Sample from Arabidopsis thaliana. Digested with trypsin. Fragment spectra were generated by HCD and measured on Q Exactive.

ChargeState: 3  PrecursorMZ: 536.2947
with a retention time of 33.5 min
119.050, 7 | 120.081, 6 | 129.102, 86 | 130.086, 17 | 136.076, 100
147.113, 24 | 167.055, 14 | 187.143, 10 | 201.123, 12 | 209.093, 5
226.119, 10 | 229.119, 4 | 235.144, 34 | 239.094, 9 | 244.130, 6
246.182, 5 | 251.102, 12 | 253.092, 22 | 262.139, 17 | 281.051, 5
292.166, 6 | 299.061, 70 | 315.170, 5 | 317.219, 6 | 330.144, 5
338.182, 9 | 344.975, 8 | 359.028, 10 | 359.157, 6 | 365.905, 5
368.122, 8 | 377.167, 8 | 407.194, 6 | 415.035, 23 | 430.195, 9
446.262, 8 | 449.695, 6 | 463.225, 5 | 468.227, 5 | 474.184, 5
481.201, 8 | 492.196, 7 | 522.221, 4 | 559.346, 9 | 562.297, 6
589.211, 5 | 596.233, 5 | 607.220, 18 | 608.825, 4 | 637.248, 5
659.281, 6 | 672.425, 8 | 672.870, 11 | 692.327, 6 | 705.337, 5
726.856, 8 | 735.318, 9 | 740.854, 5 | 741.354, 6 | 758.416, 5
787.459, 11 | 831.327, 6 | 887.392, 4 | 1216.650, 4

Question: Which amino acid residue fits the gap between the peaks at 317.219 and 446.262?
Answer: For a gap of 129.043, the match is glutamate (E), with residue mass 129.043.

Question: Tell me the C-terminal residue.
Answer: Residue: lysine (K).

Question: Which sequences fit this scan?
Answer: YVKDADKDIIEAVK (confidence 99%)

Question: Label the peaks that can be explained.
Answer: 136.076 imm. Y; 129.102 y1-H2O; 235.144 a2; 147.113 y1; 130.086 y1-NH3; 787.459 y7; 672.870 y12²⁺; 559.346 y5; 430.195 internal-KDAD; 672.425 y6; 446.262 y4; 317.219 y3; 359.157 internal-DKD; 692.327 b6; 246.182 y2; 468.227 b8²⁺; 315.170 internal-KDA; 1216.650 y11; 608.825 y11²⁺